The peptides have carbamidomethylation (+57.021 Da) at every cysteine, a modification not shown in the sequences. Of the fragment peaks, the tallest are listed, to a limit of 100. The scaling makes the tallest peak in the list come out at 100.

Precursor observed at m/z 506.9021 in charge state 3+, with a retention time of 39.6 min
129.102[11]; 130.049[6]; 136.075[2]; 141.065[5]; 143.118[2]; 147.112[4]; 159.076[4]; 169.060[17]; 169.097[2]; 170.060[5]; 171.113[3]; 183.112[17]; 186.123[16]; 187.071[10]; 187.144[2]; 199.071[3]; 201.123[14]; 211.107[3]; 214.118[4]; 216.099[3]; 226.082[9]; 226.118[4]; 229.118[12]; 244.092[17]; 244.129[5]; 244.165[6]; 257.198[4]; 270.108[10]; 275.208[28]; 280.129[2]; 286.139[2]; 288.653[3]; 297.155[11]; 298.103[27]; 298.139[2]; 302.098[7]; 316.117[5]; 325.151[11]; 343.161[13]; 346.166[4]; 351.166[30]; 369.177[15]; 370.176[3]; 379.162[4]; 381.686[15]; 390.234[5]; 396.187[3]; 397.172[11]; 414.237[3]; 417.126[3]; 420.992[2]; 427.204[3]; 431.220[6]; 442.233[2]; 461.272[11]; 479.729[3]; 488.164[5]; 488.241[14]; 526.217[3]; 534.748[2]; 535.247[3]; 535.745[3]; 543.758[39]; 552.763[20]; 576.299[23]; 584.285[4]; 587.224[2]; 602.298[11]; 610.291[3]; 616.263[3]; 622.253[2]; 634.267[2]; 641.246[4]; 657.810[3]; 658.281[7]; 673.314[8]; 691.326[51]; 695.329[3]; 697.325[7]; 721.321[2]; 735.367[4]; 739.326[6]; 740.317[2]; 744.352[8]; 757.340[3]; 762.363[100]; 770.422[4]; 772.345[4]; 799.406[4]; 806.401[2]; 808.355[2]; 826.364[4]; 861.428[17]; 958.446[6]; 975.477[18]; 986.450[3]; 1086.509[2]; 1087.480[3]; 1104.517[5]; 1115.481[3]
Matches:
- EGEVENVADDADKK, near certain
Calculated mass: 1517.6845 Da | Precursor error: -0.0 ppm | Matched intensity: 74% | Protein: Heat shock protein 90 (hsp-90, Q18688) | Location: 233-246 | Order taken from the database: none
Assigned peaks:
| m/z | ion |
|---|---|
| 147.112 | y1 |
| 275.208 | y2 |
| 390.234 | y3 |
| 461.272 | y4 |
| 576.299 | y5 |
| 288.653 | y5++ |
| 691.326 | y6 |
| 346.166 | y6++ |
| 762.363 | y7 |
| 381.686 | y7++ |
| 861.428 | y8 |
| 431.220 | y8++ |
| 975.477 | y9 |
| 488.241 | y9++ |
| 1104.517 | y10 |
| 552.763 | y10++ |
| 602.298 | y11++ |
| 695.329 | y13++ |
| 187.071 | b2 |
| 316.117 | b3 |
| 757.340 | b7 |
| 129.102 | y1-H2O |
| 257.198 | y2-H2O |
| 673.314 | y6-H2O |
| 744.352 | y7-H2O |
| 958.446 | y9-NH3 |
| 479.729 | y9-NH3++ |
| 1086.509 | y10-H2O |
| 543.758 | y10-H2O++ |
| 657.810 | y12-H2O++ |
| 169.060 | b2-H2O |
| 298.103 | b3-H2O |
| 397.172 | b4-H2O |
| 526.217 | b5-H2O |
| 641.246 | b6-NH3 |
| 739.326 | b7-H2O |
| 740.317 | b7-NH3 |
| 159.076 | a2 |
| 143.118 | internal VA-CO |
| 171.113 | internal VA |
| 186.123 | internal NV-CO |
| 201.123 | internal EV-CO |
| 211.107 | internal EV-H2O |
| 214.118 | internal NV |
| 216.099 | internal EN-CO |
| 226.082 | internal EN-H2O |
| 229.118 | internal EV |
| 244.092 | internal EN |
| 244.129 | internal DK |
| 286.139 | internal GEV |
| 302.098 | internal ADD |
| 325.151 | internal VEN-H2O |
| 343.161 | internal VEN |
| 417.126 | internal DDAD |
| 442.233 | internal VENV |

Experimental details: Source species: Caenorhabditis elegans. About 1,500 worms per replicate were lysed with SDS/guanidinium buffer, sonicated with glass beads, reduced, alkylated and digested by SP3. Label-free DDA HCD nanoLC-MS/MS used a 2 h gradient on a 50 cm C18 column with an Orbitrap Fusion Lumos. Conditions of this sample: material: whole body; genotype: wild type; treatment: Escherichia coli OP50 (control); time: 12 h post L4 (young adult); medium: peptone-free medium plates. Digestion: trypsin. The mass spectrometer used was Orbitrap Fusion Lumos, with HCD as the fragmentation method.